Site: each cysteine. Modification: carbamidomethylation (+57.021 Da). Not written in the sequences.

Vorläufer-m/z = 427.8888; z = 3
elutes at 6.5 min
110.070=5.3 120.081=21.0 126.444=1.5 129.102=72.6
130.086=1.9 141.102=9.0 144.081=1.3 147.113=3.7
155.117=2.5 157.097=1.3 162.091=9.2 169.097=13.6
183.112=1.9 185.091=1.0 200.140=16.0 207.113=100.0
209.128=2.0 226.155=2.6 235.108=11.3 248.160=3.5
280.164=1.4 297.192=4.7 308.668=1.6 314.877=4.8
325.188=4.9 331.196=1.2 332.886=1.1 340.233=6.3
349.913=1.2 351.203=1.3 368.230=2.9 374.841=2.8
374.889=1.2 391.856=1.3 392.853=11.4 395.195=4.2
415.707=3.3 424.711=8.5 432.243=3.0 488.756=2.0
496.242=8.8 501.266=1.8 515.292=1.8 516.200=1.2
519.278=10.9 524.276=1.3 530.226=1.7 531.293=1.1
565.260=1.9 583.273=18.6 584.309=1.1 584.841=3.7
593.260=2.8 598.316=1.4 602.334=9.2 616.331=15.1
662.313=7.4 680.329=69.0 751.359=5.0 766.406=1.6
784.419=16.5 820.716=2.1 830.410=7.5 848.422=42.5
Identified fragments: 147.113 -> y1 | 248.160 -> y2 | 395.195 -> y3 | 496.242 -> y4 | 583.273 -> y5 | 680.329 -> y6 | 751.359 -> y7 | 848.422 -> y8 | 424.711 -> y8++ | 488.756 -> y9++ | 524.276 -> y10++ | 235.108 -> b2 | 531.293 -> b5 | 602.334 -> b6 | 129.102 -> y1-H2O | 130.086 -> y1-NH3 | 331.196 -> y3-CH4SO | 432.243 -> y4-CH4SO | 519.278 -> y5-CH4SO | 565.260 -> y5-H2O | 616.331 -> y6-CH4SO | 662.313 -> y6-H2O | 784.419 -> y8-CH4SO | 830.410 -> y8-H2O | 415.707 -> y8-H2O++ | 584.309 -> b6-H2O | 207.113 -> a2 | 141.102 -> internal PA-CO | 157.097 -> internal PS-CO | 169.097 -> internal PA | 185.091 -> internal PS | 200.140 -> internal AK | 226.155 -> internal KP | 297.192 -> internal AKP | 368.230 -> internal AKPA | 120.081 -> immonium F
First choice: SFAKPAPSTM[Oxidation]TK, probability 99%
Mods: oxidation on M10
Formula: C56H92N14O18S
Theoretical neutral mass: 1280.6435 Da
Mass error: +0.9 ppm
Intensity explained: 86%
Bonds covered: 10 of 11
From protein: Cytochrome c oxidase polypeptide V (SMACR_04172, A0A8S8ZIF7)
Protein positions: 121-132
Species: Sordaria macrospora
Measured neutral mass: 1280.645 Da
Order taken from the database: S1-F2

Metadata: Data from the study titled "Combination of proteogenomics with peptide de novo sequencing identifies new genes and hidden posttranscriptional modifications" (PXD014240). Sampled organism(s): Sordaria macrospora. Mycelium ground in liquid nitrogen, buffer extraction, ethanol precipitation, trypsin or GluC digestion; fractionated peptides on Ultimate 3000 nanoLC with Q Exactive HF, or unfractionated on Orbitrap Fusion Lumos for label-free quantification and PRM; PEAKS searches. Sample conditions: strain: R19027 (wild type); genotype: wild type; genome: PRJNA391581; material: mycelium; time: 7 days; medium: BMM liquid medium; method: trypsin digestion, pH 8. The protease used was trypsin.